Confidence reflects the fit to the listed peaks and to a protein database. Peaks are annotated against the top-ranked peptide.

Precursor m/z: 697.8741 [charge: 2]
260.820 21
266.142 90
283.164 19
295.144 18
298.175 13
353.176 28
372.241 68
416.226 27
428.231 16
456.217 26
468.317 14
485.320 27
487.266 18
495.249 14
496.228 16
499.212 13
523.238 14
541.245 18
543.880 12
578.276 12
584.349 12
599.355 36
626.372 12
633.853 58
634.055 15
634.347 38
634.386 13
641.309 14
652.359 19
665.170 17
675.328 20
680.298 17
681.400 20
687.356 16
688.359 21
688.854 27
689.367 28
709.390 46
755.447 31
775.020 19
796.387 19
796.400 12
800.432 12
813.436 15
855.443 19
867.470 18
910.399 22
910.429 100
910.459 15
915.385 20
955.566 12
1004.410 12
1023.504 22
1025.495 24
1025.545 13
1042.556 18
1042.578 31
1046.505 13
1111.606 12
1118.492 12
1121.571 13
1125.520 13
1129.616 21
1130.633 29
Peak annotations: y4+ = 485.320, y5+ = 599.355, y7+ = 755.447, y9+ = 955.566, y10+ = 1042.578, y11+ = 1129.616, y12++ = 633.853, b5+ = 541.245, b8+ = 796.400, b9+ = 910.429, b10+ = 1023.504, y6-NH3+ = 681.400, y10-NH3+ = 1025.545, y11-H2O+ = 1111.606, b5-H2O+ = 523.238, precursor-NH3++ = 689.367
What it could be:
1) [+57.0215]-AHSSTVGVNLPQK (medium)
Precursor neutral mass: 1393.734 Da

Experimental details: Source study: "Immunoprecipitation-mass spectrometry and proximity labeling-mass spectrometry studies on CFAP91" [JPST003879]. Species: Mus musculus. The study asks which proteins interact with or lie close to the radial spoke 3 protein CFAP91 in mouse testis and sperm. Testis lysates from wild-type mice and from Cfap91 knockout mice rescued with a CFAP91-BioID2-3xFLAG transgene were immunoprecipitated with anti-FLAG. Sperm from the same genotypes were biotin-labelled and streptavidin pull-downs were analysed by LC-MS/MS. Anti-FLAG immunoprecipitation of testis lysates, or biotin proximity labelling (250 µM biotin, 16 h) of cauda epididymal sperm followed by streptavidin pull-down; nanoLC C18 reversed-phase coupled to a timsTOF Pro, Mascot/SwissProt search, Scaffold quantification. Experimental condition: method: nanoLC-MS/MS, timsTOF Pro. Enzymatic digestion was performed using trypsin.